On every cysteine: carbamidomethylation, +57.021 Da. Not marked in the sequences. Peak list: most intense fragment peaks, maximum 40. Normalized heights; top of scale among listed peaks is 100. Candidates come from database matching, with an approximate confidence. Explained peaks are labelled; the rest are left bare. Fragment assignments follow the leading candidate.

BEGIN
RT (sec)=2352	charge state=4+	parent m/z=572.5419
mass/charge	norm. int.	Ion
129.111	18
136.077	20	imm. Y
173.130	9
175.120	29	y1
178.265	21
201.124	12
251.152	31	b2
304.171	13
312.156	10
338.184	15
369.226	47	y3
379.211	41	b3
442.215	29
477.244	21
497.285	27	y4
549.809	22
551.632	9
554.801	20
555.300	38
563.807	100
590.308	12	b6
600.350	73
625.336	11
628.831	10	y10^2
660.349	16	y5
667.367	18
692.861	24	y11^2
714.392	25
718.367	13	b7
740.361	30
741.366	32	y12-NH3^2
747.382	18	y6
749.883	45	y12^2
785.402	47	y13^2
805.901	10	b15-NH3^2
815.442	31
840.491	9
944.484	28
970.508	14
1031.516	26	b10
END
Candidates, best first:
* IHQPGGQANQRPQQSYQPPR - 99%
Mods: none
Mass error: +0.8 ppm
Explained intensity: 44%
Bonds covered: 12 of 19
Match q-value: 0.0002
From protein: Translation initiation factor IF-2 (infB, Q2KDZ5)
Location: 92-111
Protein's organism: Rhizobium etli
Observed mass: 2286.138 Da

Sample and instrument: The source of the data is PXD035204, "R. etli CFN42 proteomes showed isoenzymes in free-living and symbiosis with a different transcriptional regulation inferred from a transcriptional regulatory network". The sample under study is from Rhizobium etli CFN 42. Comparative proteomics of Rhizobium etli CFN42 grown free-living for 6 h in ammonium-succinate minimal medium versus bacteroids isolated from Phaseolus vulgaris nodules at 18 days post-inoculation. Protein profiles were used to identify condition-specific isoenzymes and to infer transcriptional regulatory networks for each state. Recorded for this sample: strain: CFN42; material: bacteroids from root nodules; setting: symbiosis with Phaseolus vulgaris; time: 18 days post-inoculation. The protein sample was treated with trypsin for digestion. Acquisition: HCD on LTQ.